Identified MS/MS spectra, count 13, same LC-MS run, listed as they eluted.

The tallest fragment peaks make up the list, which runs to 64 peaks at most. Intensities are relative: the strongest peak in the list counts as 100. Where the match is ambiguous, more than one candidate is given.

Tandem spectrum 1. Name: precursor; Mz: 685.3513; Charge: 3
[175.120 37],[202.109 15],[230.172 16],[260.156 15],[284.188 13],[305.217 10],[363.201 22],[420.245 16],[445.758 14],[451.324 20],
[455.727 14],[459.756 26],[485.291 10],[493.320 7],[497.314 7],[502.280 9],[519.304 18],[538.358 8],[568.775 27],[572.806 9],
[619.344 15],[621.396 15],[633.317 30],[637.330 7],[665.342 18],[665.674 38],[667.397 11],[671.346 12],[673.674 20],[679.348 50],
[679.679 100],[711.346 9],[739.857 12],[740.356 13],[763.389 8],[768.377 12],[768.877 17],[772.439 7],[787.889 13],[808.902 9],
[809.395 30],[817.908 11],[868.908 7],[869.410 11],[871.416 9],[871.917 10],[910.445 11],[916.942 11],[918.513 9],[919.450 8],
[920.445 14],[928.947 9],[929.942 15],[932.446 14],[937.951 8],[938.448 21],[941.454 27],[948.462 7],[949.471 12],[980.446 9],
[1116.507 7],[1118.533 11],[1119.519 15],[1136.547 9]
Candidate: [+304.2071]-DGRGVEPEEFDRTSR (confident, 99%)
Precursor error: +8.3 ppm; Bond coverage: 8 of 14; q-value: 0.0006
Fragment ions:
- prec-NH3^3+, 679.679
- prec-H2O^3+, 679.348
- y1, 175.120
- y14-NH3^2+, 809.395
- y9^2+, 568.775
- b6^2+, 459.756
- y3, 363.201
- y4, 519.304
- b11^2+ M+1, 768.877
- b1, 420.245
- y9-NH3, 1119.519
- y4^2+, 260.156
- y7^2+, 455.727
- b11^2+, 768.377
- y7, 910.445
- y9-H2O, 1118.533
- y14^2+, 817.908
- intact tag, 305.217
- y9, 1136.547
- y14-H2O^2+, 808.902
- y4-NH3, 502.280
- y12^2+, 711.346
- b8^2+, 572.806
- b6, 918.513
- y6-H2O, 763.389
- b5-NH3, 772.439
- b9^2+, 637.330

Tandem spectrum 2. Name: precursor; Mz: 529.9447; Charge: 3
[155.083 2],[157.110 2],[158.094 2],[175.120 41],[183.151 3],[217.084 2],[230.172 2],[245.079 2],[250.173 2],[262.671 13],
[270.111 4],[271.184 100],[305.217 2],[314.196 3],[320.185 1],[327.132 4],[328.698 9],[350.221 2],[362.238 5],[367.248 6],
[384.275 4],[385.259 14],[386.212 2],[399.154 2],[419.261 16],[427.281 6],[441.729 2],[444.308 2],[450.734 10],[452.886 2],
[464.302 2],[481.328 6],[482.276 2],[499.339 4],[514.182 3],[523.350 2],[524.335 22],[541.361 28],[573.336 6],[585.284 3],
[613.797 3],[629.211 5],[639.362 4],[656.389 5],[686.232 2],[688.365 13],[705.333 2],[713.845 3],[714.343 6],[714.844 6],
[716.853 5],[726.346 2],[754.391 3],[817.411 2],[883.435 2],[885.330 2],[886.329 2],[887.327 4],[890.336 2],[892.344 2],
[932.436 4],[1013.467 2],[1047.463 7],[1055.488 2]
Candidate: [+304.2071]-GGPGDEDDPLRR (confident, 99%)
Precursor error: +9.4 ppm; Bond coverage: 9 of 11; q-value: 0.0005
Fragment ions:
- y4^2+, 271.184
- y1, 175.120
- y4, 541.361
- y4-NH3, 524.335
- b2, 419.261
- y4-NH3^2+, 262.671
- b5, 688.365
- y7^2+, 450.734
- y5^2+, 328.698
- b8, 1047.463
- internal PLR, 367.248
- y3-NH3, 427.281
- b4, 573.336
- internal PGDEDD, 629.211
- b1, 362.238
- y5, 656.389
- y5-NH3, 639.362
- internal PGD, 270.111
- b7, 932.436
- internal GPGD, 327.132
- y11^2+, 613.797
- y10^2+, 585.284
- y6-NH3, 754.391
- y2-NH3, 314.196
- internal PGDED, 514.182
- y6^2+, 386.212
- y9-NH3, 1055.488
- internal PGDE, 399.154
- y7-NH3, 883.435
- internal GP, 155.083
- y1-NH3, 158.094
- intact tag, 305.217
- y1-H2O, 157.110
- y4-H2O, 523.350
- b6, 817.411
- y7-H2O^2+, 441.729
- y3, 444.308
- internal DE, 245.079
- internal DPLR, 482.276
- internal DE-CO, 217.084
- y5-NH3^2+, 320.185

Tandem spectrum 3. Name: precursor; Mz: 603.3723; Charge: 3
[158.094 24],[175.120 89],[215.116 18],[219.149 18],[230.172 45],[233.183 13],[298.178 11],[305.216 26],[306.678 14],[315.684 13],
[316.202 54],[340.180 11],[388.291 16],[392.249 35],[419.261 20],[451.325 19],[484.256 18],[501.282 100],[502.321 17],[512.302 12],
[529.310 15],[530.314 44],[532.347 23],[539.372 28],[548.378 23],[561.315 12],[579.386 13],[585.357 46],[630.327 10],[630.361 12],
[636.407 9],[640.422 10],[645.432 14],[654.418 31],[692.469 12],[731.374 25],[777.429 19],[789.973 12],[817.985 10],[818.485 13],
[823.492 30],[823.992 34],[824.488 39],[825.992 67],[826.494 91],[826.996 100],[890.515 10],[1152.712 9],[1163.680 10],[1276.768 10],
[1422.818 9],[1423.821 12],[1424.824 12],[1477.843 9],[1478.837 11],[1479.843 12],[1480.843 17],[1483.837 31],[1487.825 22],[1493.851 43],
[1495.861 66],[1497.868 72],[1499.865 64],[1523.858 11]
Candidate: [+304.2071]-NLLK[+304.2071]TEPTQR (confident, 99%)
Precursor error: +7.6 ppm; Bond coverage: 7 of 9; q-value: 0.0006
Fragment ions:
- y4, 501.282
- y1, 175.120
- b6^2+, 654.418
- b4^2+, 539.372
- intact tag, 305.216
- y6, 731.374
- y1-NH3, 158.094
- b2, 532.347
- b1, 419.261
- y4-NH3, 484.256
- b3, 645.432
- y7, 1163.680
- y5, 630.327
- y8, 1276.768

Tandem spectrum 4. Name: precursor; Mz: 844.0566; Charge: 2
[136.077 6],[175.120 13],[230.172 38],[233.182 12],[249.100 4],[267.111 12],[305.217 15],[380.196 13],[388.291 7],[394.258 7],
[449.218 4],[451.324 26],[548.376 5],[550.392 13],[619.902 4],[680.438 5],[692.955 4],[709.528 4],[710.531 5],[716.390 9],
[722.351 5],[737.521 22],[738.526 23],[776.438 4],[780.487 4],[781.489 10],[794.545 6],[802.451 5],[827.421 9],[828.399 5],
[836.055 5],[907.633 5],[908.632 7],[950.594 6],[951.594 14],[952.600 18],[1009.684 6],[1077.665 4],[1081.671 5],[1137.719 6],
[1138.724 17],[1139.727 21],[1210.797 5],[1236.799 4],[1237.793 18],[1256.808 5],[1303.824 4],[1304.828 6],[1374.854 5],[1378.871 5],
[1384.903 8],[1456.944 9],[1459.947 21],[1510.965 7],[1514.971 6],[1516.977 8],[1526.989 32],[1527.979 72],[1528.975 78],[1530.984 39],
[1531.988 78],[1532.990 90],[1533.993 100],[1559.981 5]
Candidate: [+304.2071]-K[+304.2071]GLTEVK[+304.2071] (fairly confident, 90%)
Precursor error: +7.4 ppm; Bond coverage: 5 of 6; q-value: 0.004
Fragment ions:
- y1, 451.324
- b1, 737.521
- intact tag, 305.217
- y2, 550.392
- y6, 950.594
- b2, 794.545
- b5, 1137.719
- b3, 907.633
- y4, 780.487
- b6, 1236.799
- a1, 709.528

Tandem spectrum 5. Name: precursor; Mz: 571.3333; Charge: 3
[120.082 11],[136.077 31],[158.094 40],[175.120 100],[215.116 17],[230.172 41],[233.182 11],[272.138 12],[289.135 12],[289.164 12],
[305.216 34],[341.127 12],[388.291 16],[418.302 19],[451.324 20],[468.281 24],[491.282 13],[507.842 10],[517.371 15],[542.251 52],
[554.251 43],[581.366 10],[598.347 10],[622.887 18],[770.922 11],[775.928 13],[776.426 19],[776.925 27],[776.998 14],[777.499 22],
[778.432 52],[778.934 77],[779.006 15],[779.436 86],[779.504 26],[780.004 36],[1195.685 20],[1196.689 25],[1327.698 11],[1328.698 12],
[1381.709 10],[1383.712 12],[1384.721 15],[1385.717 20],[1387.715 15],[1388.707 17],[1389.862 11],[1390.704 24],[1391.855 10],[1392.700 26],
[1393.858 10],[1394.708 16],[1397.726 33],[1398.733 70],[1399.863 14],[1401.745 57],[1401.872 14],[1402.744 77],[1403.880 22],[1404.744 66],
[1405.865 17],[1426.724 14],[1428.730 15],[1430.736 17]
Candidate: [+304.2071]-YIK[+304.2071]ETYMR (fairly confident, 85%)
Precursor error: +9.1 ppm; Bond coverage: 3 of 7; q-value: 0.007
Fragment ions:
- y1, 175.120
- y1-NH3, 158.094
- intact tag, 305.216
- Imm-Y, 136.077
- b1, 468.281
- y2-NH3, 289.135
- b2, 581.366

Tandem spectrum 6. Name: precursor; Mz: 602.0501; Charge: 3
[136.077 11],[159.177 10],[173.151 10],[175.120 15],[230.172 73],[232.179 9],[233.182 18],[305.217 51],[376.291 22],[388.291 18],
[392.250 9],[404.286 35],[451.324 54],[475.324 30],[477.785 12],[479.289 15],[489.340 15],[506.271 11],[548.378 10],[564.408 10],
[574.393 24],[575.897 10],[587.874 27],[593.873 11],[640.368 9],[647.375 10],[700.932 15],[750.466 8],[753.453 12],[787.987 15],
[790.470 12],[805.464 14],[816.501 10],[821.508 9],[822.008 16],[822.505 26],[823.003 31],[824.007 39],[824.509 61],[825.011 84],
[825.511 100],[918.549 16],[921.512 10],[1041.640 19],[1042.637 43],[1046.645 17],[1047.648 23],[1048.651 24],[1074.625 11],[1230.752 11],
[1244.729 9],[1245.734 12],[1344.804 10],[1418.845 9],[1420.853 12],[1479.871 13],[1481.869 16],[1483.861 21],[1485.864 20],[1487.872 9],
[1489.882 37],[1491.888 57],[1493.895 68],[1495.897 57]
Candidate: [+304.2071]-VAVSEMK[+304.2071]K[+304.2071] (fairly confident, 90%)
Precursor error: +9.7 ppm; Bond coverage: 6 of 7; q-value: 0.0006
Fragment ions:
- y1, 451.324
- intact tag, 305.217
- b1, 404.286
- b2, 475.324
- b3, 574.393
- a1, 376.291
- y7^2+, 700.932
- b5, 790.470
- y5, 1230.752
- b6, 921.512

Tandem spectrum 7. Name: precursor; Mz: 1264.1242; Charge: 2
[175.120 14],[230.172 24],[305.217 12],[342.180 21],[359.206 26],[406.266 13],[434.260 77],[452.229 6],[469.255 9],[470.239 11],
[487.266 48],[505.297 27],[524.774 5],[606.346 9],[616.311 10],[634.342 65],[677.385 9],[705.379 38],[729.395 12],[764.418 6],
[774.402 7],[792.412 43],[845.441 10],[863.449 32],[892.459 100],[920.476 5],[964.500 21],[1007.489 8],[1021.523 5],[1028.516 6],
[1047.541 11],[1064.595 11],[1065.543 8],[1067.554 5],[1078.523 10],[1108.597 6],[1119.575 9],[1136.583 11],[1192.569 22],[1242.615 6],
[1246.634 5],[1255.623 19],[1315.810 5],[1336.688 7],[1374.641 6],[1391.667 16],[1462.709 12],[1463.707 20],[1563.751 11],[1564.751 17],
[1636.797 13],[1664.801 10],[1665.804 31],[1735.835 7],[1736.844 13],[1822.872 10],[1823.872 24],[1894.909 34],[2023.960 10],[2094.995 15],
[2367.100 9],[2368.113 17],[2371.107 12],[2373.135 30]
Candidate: [+304.2071]-EAEASATTAQAGGADYLEQPSR (confident, 99%)
Precursor error: +7.1 ppm; Bond coverage: 18 of 21; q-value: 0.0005
Fragment ions:
- y7, 892.459
- b1, 434.260
- b3, 634.342
- y4, 487.266
- b5, 792.412
- b4, 705.379
- b17-NH3, 1894.909
- b6, 863.449
- b2, 505.297
- y3, 359.206
- y11, 1192.569
- b7, 964.500
- y3-NH3, 342.180
- y14 M+1, 1463.707
- prec-NH3^2+, 1255.623
- y15 M+1, 1564.751
- y13, 1391.667
- y1, 175.120
- y17 M+1, 1736.844
- a1, 406.266
- intact tag, 305.217
- y6, 729.395
- y14, 1462.709
- b8-H2O, 1047.541
- b9, 1136.583
- y4-NH3, 470.239
- y15, 1563.751
- y9, 1078.523
- y18, 1822.872
- b18-NH3, 2023.960
- b6-H2O, 845.441
- y16, 1664.801
- y5, 616.311
- a3, 606.346
- y4-H2O, 469.255
- a4, 677.385
- y8, 1007.489
- b8, 1065.543
- y17, 1735.835
- b5-H2O, 774.402
- y13-NH3, 1374.641
- a5, 764.418
- b10-H2O, 1246.634

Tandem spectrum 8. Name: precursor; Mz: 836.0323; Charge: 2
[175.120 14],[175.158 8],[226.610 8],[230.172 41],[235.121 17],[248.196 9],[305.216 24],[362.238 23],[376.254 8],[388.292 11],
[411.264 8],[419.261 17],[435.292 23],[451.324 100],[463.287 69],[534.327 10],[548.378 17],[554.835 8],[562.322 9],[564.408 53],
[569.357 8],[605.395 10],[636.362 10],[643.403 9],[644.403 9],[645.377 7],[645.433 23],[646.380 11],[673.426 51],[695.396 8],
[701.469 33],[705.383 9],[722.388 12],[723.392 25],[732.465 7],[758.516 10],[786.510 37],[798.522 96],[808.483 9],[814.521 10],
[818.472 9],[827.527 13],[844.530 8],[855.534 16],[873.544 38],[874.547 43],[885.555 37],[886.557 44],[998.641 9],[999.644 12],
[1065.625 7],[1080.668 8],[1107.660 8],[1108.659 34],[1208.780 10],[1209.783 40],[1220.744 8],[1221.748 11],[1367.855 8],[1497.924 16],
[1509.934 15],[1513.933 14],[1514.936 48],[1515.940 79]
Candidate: [+304.2071]-GTPLISPHIK[+304.2071] (confident, 99%)
Precursor error: +7.4 ppm; Bond coverage: 8 of 9; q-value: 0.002
Fragment ions:
- y1, 451.324
- y4, 798.522
- b2, 463.287
- y2, 564.408
- b4, 673.426
- b6, 873.544
- y5, 885.555
- b5, 786.510
- y3, 701.469
- intact tag, 305.216
- a2, 435.292
- b1, 362.238
- a4, 645.433
- internal PH, 235.121
- b6-H2O, 855.534
- prec-NH3^2+, 827.527
- b9 M+1, 1221.748
- a5, 758.516
- y8, 1208.780
- y6, 998.641
- b9, 1220.744
- b8, 1107.660
- internal PLIS, 411.264
- internal PLISPH, 645.377

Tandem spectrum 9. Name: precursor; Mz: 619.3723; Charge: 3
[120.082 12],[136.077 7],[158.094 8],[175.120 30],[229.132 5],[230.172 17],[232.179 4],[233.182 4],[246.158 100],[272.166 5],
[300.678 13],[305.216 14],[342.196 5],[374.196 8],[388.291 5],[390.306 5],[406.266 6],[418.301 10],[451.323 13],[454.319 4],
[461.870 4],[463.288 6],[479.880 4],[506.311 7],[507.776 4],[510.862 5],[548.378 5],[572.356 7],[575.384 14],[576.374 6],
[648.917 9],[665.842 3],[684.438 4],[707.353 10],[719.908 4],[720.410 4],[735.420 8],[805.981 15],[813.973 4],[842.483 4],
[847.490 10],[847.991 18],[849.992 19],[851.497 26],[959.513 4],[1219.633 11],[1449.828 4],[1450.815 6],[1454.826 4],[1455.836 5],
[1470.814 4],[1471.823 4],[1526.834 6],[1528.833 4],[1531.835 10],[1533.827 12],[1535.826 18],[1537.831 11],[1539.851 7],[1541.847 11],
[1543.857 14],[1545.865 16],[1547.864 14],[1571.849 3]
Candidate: [+304.2071]-LGK[+304.2071]LEFAQDAR (confident, 99%)
Precursor error: +7.4 ppm; Bond coverage: 8 of 10; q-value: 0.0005
Fragment ions:
- y2, 246.158
- y1, 175.120
- b9^2+, 805.981
- intact tag, 305.216
- b5^2+, 575.384
- Imm-F, 120.082
- y6, 707.353
- b1, 418.301
- b6^2+, 648.917
- y1-NH3, 158.094
- y2-NH3, 229.132
- b4^2+, 510.862
- a1, 390.306
- b3^2+, 454.319
- b7^2+, 684.438
- y10^2+ M+1, 720.410
- y10^2+, 719.908

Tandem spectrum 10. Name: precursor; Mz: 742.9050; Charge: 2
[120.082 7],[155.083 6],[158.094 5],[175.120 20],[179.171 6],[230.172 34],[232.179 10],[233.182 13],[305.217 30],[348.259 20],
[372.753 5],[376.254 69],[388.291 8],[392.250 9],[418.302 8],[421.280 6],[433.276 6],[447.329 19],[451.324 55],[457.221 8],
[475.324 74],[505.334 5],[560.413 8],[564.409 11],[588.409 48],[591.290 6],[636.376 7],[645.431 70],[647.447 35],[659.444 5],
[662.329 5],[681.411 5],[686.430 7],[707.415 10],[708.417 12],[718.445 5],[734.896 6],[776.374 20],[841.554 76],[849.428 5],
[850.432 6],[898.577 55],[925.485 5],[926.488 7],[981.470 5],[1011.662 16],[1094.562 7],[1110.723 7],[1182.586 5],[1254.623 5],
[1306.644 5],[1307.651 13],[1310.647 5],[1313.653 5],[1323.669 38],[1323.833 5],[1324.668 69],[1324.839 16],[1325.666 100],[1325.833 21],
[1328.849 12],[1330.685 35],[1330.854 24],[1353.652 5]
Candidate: [+304.2071]-SLMAMSLQGSR (fairly confident, 90%)
Precursor error: +9.6 ppm; Bond coverage: 6 of 10; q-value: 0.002
Fragment ions:
- intact tag, 305.217
- y1, 175.120
- b4, 707.415
- b1, 392.250
- b3, 636.376
- y1-NH3, 158.094
- b2, 505.334
- y8, 849.428
- b6, 925.485

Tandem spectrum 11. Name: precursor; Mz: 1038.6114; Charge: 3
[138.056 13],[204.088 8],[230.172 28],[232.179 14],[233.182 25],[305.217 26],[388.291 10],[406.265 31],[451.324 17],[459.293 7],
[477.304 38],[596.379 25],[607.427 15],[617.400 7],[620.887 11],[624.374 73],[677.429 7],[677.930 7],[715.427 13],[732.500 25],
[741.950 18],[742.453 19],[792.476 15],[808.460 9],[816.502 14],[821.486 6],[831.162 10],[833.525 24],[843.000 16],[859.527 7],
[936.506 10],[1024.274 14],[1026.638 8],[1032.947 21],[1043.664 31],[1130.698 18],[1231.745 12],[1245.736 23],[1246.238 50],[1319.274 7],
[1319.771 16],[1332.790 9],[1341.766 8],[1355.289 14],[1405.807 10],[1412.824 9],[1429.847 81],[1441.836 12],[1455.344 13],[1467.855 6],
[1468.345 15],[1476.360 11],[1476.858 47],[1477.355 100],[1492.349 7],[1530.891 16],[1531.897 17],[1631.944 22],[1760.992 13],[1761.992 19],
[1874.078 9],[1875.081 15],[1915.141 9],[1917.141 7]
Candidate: [+304.2071]-TAFPSK[+304.2071]LETTPTTSPLPERK[+304.2071] (confident, 99%)
Precursor error: +5.5 ppm; Bond coverage: 16 of 19; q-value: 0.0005
Fragment ions:
- y10, 1429.847
- b3, 624.374
- y17^2+ M+1, 1246.238
- b2, 477.304
- b1, 406.265
- y6, 1043.664
- intact tag, 305.217
- a3, 596.379
- y4, 833.525
- y17^2+, 1245.736
- y12, 1631.944
- prec-NH3^3+, 1032.947
- y13 M+1, 1761.992
- b8^2+ M+1, 742.453
- y7, 1130.698
- b8^2+, 741.950
- y11 M+1, 1531.897
- y1, 451.324
- b10^2+, 843.000
- y11, 1530.891
- y18^2+ M+1, 1319.771
- b9^2+, 792.476
- y14 M+1, 1875.081
- y2, 607.427
- y4-NH3, 816.502
- y13, 1760.992
- y10^2+, 715.427
- y8, 1231.745
- b6^2+, 620.887
- y10-NH3, 1412.824
- y9, 1332.790
- y14, 1874.078
- b5, 808.460
- y6-NH3, 1026.638
- b7^2+ M+1, 677.930
- b2-H2O, 459.293
- b7^2+, 677.429
- y18^2+, 1319.274
- internal PSK[+304.2071], 617.400
- internal PSK[+304.2071]LE, 859.527

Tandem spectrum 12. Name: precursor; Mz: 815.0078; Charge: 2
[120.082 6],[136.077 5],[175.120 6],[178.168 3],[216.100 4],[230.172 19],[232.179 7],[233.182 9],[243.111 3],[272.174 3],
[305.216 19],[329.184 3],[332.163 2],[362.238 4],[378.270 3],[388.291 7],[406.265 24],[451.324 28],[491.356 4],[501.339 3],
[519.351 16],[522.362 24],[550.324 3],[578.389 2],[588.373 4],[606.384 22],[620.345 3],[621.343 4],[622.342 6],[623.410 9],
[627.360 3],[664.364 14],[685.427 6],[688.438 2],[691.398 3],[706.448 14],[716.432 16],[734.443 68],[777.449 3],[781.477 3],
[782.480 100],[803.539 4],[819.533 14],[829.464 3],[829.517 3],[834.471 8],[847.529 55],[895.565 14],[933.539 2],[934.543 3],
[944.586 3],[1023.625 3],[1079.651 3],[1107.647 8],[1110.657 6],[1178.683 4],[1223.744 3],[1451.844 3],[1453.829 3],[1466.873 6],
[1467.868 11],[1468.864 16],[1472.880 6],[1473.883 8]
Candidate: [+304.2071]-TLSQLPYAK[+304.2071] (confident, 99%)
Precursor error: +13.3 ppm; Bond coverage: 8 of 8; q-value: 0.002
Fragment ions:
- y4, 782.480
- b4, 734.443
- b5, 847.529
- y1, 451.324
- b1, 406.265
- y2, 522.362
- b3, 606.384
- intact tag, 305.216
- b2, 519.351
- b4-H2O, 716.432
- a4, 706.448
- y5, 895.565
- a5, 819.533
- b7, 1107.647
- y7, 1110.657
- y3, 685.427
- Imm-Y, 136.077
- b3-H2O, 588.373
- b8, 1178.683
- a2, 491.356
- internal SQ, 216.100
- a1, 378.270
- internal LSQ, 329.184
- a7, 1079.651
- b2-H2O, 501.339
- y8, 1223.744
- b5-H2O, 829.517
- b6, 944.586
- y6, 1023.625
- internal PYA, 332.163
- a3, 578.389

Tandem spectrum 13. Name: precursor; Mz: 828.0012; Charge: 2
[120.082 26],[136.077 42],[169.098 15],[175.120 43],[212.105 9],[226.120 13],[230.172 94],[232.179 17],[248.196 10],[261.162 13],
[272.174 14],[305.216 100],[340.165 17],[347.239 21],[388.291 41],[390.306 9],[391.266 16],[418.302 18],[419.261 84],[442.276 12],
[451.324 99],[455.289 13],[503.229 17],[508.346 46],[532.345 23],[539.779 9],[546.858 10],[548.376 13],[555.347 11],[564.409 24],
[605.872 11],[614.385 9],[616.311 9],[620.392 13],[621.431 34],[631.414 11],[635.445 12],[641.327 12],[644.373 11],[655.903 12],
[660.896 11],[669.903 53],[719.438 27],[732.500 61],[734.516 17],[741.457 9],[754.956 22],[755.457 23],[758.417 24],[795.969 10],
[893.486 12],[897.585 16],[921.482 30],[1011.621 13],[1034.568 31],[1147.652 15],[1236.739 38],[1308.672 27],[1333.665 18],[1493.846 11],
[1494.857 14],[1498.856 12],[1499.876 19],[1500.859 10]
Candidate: [+304.2071]-NPQNYLLGK[+304.2071] (confident, 99%)
Precursor error: +10.8 ppm; Bond coverage: 7 of 8; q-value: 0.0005
Fragment ions:
- intact tag, 305.216
- y1, 451.324
- b1, 419.261
- y2, 508.346
- Imm-Y, 136.077
- y8, 1236.739
- y3, 621.431
- b6, 1034.568
- b5, 921.482
- b4, 758.417
- internal PQNY, 503.229
- internal PQN, 340.165
- y4, 734.516
- y5, 897.585
- a1, 391.266
- b7, 1147.652
- y6, 1011.621
- a5, 893.486
- b3, 644.373
- internal PQNYL, 616.311

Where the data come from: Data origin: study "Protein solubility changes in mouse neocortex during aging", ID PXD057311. The sample comes from Mus musculus. Conditions of this sample: run type: fraction series; material: neocortex; fraction: basic pH fraction 20. The protease here was trypsin. Fragmentation: HCD; instrument: Orbitrap Exploris 480.